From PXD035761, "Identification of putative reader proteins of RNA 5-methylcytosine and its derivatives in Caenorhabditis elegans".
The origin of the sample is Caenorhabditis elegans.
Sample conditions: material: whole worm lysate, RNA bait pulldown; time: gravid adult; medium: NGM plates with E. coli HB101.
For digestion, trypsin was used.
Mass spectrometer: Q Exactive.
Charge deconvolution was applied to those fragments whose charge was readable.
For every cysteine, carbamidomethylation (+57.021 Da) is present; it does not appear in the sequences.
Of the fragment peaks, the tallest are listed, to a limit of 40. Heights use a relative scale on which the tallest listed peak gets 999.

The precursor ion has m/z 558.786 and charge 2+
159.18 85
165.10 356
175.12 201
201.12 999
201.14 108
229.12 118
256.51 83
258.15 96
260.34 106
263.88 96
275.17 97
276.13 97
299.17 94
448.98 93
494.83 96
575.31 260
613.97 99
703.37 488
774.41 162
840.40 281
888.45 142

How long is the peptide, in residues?
The peptide is 10 residues long.

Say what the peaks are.
175.12 y1
201.12 a2
229.12 b2
299.17 int(LNA)
575.31 y5
703.37 y6
774.41 y7
888.45 y8

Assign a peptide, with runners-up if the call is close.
{"DLNAQATLDR": 0.99}